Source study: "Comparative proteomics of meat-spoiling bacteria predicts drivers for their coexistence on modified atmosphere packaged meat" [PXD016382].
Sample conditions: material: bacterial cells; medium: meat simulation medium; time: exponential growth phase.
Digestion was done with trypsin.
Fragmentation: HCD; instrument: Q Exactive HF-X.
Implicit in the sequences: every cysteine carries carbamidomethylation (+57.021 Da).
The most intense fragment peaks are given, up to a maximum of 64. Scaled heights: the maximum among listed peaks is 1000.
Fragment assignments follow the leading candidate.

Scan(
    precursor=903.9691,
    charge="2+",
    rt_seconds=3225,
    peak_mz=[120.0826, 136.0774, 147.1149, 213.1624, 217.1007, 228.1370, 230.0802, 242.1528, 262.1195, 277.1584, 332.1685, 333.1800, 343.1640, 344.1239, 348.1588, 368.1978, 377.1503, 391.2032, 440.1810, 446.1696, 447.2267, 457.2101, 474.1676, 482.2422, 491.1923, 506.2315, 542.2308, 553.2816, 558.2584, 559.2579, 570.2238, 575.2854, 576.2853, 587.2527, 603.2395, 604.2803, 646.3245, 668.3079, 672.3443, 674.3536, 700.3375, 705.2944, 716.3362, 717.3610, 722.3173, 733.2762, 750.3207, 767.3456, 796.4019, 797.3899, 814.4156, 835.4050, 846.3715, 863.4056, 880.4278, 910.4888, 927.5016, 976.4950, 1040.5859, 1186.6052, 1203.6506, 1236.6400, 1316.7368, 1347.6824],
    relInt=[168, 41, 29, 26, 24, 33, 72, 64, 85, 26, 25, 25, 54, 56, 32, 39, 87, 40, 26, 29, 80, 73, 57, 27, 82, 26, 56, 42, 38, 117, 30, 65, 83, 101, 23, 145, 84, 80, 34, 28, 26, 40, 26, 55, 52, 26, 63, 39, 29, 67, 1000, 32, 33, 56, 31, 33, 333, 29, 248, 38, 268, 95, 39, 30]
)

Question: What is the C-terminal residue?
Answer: That is lysine (K).

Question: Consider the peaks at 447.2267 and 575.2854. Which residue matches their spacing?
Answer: They sit 128.0587 apart, and that matches glutamine (Q) (residue mass 128.0586).

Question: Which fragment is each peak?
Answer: 147.1149: y1 | 333.1800: y3 | 447.2267: y4 | 575.2854: y5 | 646.3245: y6 | 717.3610: y7 | 814.4156: y8 | 927.5016: y9 | 1040.5859: y10 | 1203.6506: y11 | 1316.7368: y12 | 262.1195: b2 | 377.1503: b3 | 491.1923: b4 | 604.2803: b5 | 767.3456: b6 | 880.4278: b7 | 558.2584: y5-NH3 | 700.3375: y7-NH3 | 796.4019: y8-H2O | 797.3899: y8-NH3 | 474.1676: b4-NH3 | 587.2527: b5-NH3 | 750.3207: b6-NH3 | 863.4056: b7-NH3 | 976.4950: b8-NH3 | 576.2853: a5 | 228.1370: NL internal | 230.0802: ND internal | 277.1584: LY internal | 343.1640: DNL internal | 344.1239: NDN internal | 368.1978: PAAQ internal | 391.2032: NLY internal | 457.2101: NDNL internal | 482.2422: PAAQN internal | 506.2315: DNLY internal | 553.2816: PAAQNA internal | 120.0826: imm(F) | 136.0774: imm(Y)

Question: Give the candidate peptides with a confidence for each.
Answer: FNDNLYLLPAAQNADK
Confidence in the match: 99%
Competing matches: n/a